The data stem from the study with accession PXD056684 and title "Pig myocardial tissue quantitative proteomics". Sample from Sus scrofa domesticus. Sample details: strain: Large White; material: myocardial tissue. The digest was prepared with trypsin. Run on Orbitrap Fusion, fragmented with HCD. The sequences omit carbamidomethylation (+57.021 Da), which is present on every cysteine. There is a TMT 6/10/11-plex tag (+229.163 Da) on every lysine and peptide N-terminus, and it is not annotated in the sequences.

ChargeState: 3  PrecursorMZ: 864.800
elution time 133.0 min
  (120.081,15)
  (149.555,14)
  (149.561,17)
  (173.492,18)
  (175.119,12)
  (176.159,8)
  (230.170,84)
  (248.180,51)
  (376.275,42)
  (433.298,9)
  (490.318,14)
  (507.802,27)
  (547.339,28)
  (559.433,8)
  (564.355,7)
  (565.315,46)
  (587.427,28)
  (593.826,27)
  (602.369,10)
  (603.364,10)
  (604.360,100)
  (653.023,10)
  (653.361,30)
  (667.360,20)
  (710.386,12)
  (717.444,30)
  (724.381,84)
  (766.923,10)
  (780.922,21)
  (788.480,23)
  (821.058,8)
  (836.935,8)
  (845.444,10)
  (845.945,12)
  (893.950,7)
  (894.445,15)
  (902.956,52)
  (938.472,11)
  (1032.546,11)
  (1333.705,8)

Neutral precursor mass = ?
In daltons, 2591.378, from (m/z − 1.00728) × 3.

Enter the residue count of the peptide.
Length: 19 residues.

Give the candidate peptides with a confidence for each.
* KPNTDDGFNLEDALGGGGK | very strong, 99%

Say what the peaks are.
mz,ion
120.081,F immonium
230.170,whole tag
376.275,y1
433.298,y2
490.318,y3
507.802,b5^2
547.339,y4
559.433,a1
565.315,b6^2
587.427,b1
593.826,b7^2
604.360,y5
667.360,b8^2
717.444,y6
724.381,b9^2
780.922,b10^2
788.480,y7
836.935,b11-NH3^2
845.444,b11^2
845.945,b11^2 13C
893.950,b12-H2O^2
894.445,b12-NH3^2
902.956,b12^2
938.472,b13^2
1032.546,y9
1333.705,b8

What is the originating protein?
CD99 antigen (A0A8D1T6T9), residues 45 to 63; the same sequence is also encoded elsewhere (other genes: 13).